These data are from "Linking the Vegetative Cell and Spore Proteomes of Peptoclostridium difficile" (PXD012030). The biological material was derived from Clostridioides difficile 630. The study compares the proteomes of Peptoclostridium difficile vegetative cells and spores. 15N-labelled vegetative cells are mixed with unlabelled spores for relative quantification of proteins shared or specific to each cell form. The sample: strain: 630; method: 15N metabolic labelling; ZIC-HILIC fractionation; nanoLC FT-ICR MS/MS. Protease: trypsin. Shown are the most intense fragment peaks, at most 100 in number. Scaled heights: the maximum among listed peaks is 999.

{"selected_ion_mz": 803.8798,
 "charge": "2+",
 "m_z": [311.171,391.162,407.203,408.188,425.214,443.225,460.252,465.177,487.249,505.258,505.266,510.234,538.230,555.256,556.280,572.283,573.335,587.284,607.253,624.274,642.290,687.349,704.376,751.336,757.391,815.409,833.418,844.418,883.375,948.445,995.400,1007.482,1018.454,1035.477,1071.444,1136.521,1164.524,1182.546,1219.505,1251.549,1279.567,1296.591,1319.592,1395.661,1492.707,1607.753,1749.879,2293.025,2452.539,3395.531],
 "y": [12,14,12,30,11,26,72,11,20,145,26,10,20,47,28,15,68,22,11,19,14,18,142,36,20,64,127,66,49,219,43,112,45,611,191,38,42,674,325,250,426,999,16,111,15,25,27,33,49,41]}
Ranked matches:
#1 NPVNFSDEMLNQAK (very high)
Formula: C68H107N19O24S | Calculated mass: 1605.7457 Da | Mass error: -0.4 ppm | Matched intensity: 69% | Bond coverage: 10 of 13
Peak labels: y4 at 460.252, y5 at 573.335, y6 at 704.376, y7 at 833.418, y8 at 948.445, y9 at 1035.477, y10 at 1182.546, y11 at 1296.591, y12 at 1395.661, y13 at 1492.707, b3 at 311.171, b4 at 425.214, b5 at 572.283, y4-NH3 at 443.225, y6-NH3 at 687.349, y7-H2O at 815.409, y9-NH3 at 1018.454, y11-NH3 at 1279.567, b4-H2O at 407.203, b4-NH3 at 408.188, b5-NH3 at 555.256, b6-NH3 at 642.290